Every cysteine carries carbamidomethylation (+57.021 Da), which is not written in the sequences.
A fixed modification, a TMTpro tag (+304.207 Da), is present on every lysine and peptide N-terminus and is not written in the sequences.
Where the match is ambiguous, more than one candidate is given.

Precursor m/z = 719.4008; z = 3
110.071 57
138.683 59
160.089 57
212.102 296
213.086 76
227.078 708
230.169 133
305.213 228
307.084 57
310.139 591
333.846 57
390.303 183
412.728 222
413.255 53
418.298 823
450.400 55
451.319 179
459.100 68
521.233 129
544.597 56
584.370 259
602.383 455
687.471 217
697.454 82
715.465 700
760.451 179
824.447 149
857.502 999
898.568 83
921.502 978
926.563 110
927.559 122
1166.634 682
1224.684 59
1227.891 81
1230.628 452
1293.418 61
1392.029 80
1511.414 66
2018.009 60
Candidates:
1) LPSIPNPPDPPM(+15.99)EK (firm, 99%)
Mods: oxidation on M12
Source protein: RB binding protein 6, ubiquitin ligase (Rbbp6, A0ABK0LEQ4)
Organism: Rattus norvegicus
Order taken from the database: P2-S3, P5-N6, P7-D9, P11-E13
Ion assignments: 451.319 -> y1, 824.447 -> y4, 412.728 -> y4 2+, 921.502 -> y5, 1230.628 -> y8, 418.298 -> b1, 602.383 -> b3, 715.465 -> b4, 926.563 -> b6, 760.451 -> y4-CH4SO, 857.502 -> y5-CH4SO, 1166.634 -> y8-CH4SO, 584.370 -> b3-H2O, 697.454 -> b4-H2O, 390.303 -> a1, 687.471 -> a4, 898.568 -> a6, 212.102 -> internal-PN, 213.086 -> internal-PD, 310.139 -> internal-PPD, 521.233 -> internal-PNPPD, 305.213 -> tag ion, 927.559 -> b6 isotope

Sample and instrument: The biological source of the sample is Rattus norvegicus. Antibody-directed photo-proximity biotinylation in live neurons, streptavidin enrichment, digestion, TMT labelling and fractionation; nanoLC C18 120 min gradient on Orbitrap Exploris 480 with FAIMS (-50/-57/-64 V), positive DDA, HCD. Sample conditions: material: primary neurons. Digestion enzyme: trypsin. The mass spectrometer was Orbitrap Exploris 480. Fragments with a clear isotope pattern were recalculated as singly charged ions.